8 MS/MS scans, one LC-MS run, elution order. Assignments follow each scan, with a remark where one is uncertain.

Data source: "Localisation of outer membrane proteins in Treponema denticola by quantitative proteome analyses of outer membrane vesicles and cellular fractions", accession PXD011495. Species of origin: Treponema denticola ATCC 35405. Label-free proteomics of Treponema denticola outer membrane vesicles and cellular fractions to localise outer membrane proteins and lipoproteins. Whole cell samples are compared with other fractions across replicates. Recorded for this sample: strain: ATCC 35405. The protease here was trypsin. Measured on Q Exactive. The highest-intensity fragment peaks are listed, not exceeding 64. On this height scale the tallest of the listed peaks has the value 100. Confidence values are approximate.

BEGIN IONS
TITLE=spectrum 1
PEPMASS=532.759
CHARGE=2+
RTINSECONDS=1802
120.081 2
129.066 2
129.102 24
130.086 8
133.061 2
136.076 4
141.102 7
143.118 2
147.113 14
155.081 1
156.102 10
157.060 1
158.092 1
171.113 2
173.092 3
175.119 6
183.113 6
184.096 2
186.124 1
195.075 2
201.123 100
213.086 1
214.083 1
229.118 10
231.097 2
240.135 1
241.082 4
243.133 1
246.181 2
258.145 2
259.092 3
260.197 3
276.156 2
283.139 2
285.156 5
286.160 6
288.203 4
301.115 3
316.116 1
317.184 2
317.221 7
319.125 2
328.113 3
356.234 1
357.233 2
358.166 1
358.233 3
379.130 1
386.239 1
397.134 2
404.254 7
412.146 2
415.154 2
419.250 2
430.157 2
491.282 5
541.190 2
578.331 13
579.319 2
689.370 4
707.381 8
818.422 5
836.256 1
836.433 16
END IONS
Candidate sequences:
* DIEESSSGIK (strong)
Chemical formula: C43H73N11O20 | Bonds covered: 7 of 9 | Taxon: Treponema denticola | Residues whose order the peaks leave open: D1-I2, E4-S5
Assigned peaks:
mz,ion
201.123,a2
129.102,y1-H2O
147.113,y1
229.118,b2
130.086,y1-NH3
404.254,y4
317.221,y3
491.282,y5
241.082,internal-EE-H2O
260.197,y2
259.092,internal-EE
319.125,internal-SSSG
258.145,internal-SGI
143.118,internal-GI-CO
171.113,internal-GI
231.097,internal-EE-CO
243.133,internal-IE
386.239,y4-H2O
240.135,internal-SGI-H2O
358.166,b3

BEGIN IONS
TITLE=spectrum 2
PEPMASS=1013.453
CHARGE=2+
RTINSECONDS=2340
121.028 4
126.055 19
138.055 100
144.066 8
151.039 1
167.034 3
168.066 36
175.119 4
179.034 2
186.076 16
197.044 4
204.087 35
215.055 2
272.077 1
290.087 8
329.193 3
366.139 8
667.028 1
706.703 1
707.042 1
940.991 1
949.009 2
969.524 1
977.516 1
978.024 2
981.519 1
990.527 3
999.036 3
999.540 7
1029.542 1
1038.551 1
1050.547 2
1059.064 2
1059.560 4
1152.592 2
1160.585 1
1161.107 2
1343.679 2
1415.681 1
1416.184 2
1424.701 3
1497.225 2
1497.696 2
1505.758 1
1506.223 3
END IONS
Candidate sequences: not identified

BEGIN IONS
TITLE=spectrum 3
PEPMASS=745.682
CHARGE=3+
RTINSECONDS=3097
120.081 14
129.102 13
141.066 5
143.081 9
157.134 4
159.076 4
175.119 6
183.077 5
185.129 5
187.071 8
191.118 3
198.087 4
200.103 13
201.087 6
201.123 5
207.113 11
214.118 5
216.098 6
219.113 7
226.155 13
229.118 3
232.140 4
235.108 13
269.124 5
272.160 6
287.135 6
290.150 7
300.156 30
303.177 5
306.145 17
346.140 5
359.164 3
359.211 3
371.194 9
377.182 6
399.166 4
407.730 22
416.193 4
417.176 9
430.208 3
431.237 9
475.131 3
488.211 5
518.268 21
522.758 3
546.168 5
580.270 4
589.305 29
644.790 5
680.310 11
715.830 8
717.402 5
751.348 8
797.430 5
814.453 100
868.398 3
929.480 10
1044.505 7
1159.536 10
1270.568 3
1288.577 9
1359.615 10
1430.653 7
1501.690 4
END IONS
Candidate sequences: unidentified

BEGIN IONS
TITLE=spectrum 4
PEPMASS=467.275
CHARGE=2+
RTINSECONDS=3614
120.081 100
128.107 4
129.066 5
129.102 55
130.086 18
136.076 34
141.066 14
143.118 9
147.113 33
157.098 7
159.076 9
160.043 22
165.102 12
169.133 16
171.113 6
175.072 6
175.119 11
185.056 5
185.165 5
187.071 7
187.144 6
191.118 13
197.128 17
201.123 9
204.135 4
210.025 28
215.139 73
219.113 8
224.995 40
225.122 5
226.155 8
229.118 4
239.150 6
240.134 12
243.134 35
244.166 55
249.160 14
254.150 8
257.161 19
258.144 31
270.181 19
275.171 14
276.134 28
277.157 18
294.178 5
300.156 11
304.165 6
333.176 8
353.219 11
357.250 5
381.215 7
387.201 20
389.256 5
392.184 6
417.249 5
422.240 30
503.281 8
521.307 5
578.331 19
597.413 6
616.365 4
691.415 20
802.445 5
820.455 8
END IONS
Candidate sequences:
* IELGVFQK (very strong)
Chemical formula: C44H72N10O12 | Bonds covered: 7 of 7 | Taxon: Treponema denticola | Residues whose order the peaks leave open: none
Assigned peaks:
mz,ion
120.081,immonium F
215.139,a2
129.102,y1-H2O
243.134,b2
147.113,y1
258.144,y2-NH3
422.240,y3
691.415,y6
270.181,internal-LGV
257.161,y2-H2O
578.331,y5
130.086,y1-NH3
275.171,y2
300.156,internal-ELG
820.455,y7
304.165,internal-GVF
225.122,b2-H2O
417.249,internal-LGVF
802.445,y7-H2O
521.307,y4

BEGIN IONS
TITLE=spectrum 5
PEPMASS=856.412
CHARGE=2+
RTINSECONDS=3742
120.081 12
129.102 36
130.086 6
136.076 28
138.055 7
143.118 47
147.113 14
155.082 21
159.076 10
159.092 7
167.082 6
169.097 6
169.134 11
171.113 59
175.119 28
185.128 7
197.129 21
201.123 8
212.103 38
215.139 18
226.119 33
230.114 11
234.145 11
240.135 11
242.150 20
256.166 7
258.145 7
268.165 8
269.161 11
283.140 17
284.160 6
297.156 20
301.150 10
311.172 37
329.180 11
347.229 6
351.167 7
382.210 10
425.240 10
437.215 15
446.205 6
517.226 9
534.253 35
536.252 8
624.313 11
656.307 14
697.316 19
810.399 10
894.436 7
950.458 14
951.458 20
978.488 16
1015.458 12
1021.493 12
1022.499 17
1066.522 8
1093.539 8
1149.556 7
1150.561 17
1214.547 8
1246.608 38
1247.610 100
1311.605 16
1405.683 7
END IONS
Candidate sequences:
* EISGM(+15.99)SISAGETWISK (weak)
Assigned peaks:
mz,ion
129.102,y1-H2O
215.139,a2
978.488,y9
147.113,y1
234.145,y2
159.092,immonium W
130.086,y1-NH3
347.229,y3

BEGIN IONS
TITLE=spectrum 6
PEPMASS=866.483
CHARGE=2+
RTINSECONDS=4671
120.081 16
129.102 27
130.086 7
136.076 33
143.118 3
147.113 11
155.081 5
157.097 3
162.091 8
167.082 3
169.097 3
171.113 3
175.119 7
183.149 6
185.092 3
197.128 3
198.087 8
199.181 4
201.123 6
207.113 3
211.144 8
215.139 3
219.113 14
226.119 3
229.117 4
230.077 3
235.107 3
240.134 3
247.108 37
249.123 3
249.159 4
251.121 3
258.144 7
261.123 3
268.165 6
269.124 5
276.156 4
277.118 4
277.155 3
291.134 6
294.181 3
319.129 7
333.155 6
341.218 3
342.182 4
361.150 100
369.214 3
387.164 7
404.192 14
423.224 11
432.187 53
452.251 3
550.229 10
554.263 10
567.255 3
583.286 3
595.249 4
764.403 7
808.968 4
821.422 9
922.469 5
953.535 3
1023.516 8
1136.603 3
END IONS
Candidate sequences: unknown

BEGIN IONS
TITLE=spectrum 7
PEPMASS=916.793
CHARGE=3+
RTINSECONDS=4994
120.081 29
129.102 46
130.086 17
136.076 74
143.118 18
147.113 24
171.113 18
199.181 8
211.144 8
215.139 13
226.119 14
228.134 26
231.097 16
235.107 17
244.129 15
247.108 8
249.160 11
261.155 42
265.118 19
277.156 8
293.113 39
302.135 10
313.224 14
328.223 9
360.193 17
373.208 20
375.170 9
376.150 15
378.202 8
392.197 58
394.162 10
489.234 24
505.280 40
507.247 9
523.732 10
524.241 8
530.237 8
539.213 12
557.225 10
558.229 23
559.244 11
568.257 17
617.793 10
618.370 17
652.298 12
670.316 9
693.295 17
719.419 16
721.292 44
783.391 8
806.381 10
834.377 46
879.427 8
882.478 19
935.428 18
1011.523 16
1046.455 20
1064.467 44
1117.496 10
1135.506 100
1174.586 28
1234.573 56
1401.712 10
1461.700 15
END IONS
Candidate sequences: no peptide assigned

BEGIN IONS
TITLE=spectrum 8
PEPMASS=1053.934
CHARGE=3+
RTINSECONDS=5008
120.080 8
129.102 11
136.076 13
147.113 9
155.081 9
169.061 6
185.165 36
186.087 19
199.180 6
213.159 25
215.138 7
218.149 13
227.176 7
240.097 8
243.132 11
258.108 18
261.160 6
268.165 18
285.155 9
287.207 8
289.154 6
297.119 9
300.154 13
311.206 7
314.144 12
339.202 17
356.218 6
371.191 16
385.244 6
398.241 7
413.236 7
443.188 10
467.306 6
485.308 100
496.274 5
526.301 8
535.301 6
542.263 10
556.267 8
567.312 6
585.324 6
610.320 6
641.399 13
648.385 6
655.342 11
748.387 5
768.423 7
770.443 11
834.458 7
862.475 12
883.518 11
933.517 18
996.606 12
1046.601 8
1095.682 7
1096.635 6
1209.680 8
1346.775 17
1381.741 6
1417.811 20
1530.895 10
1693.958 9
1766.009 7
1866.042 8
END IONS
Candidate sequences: no peptide assigned